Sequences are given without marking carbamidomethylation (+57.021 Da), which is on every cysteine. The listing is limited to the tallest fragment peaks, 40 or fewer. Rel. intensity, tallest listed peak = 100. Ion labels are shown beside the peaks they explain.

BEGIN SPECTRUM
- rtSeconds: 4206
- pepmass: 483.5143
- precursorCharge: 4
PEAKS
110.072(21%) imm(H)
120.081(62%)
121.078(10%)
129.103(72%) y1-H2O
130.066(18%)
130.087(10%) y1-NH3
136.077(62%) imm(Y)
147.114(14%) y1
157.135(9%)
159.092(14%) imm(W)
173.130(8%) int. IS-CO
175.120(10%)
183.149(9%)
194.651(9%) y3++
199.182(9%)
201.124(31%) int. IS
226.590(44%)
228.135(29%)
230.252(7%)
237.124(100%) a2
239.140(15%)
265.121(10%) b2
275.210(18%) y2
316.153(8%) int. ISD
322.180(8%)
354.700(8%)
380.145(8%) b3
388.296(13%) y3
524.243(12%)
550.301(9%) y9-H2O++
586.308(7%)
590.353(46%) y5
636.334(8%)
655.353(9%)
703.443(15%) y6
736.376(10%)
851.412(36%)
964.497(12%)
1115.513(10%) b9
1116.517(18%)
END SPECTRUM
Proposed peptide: TYDLLHAWDIISDIKK [very high, 99%]
Mods: none
Mass error: +4.2 ppm
Intensity explained: 58%
Bonds covered: 8 of 15
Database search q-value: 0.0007
Measured neutral mass: 1930.028 Da

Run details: Sample source (organism): Arabidopsis thaliana. Cleavage enzyme: trypsin. Recorded with HCD fragmentation (instrument: Orbitrap Exploris 240).